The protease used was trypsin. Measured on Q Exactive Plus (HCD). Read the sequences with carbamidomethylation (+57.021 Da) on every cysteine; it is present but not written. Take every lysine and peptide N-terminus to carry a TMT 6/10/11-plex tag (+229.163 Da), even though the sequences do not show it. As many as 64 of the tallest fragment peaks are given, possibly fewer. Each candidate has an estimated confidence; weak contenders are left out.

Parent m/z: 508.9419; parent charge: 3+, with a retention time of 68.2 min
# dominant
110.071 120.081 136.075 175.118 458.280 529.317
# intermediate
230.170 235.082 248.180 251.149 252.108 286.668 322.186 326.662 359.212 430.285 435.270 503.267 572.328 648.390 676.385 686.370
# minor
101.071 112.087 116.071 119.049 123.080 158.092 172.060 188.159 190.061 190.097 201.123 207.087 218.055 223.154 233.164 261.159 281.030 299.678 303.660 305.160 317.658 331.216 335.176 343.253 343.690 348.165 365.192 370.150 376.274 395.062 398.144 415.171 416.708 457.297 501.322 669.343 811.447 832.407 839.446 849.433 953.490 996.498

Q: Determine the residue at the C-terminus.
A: That is arginine (R).

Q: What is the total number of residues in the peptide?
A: Residues: 10.

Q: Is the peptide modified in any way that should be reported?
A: Negative.

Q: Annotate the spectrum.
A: Y immonium 136.075, F immonium 120.081, b3 529.317, H immonium 110.071, b2 458.280, y1 175.118, b4 676.385, b1 359.212, y3 435.270, y2 322.186, tag ion 230.170, y4 572.328, y5 686.370, y4(2+) 286.668, a4 648.390, internal-NH 252.108, parent-NH3(3+) 503.267, a2 430.285, internal-HL 251.149, a1 331.216, b6 953.490, y5-NH3 669.343, y6 849.433, internal-HL-CO 223.154, y1-NH3 158.092, a3 501.322, b5 839.446, y2-NH3 305.160, y6-NH3 832.407, y5-NH3(2+) 335.176, internal-NHL 365.192, internal-LF-CO 233.164, y6-NH3(2+) 416.708, y5(2+) 343.690, internal-YNH 415.171, R-NH3 immonium 112.087, y7 996.498, a5 811.447, internal-LF 261.159

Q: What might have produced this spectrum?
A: EVAFYNHLFR
Certainty: confident

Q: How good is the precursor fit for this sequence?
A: Against the calculated m/z of 508.9435, the error is -3.2 ppm.

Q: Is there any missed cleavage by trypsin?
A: None were missed.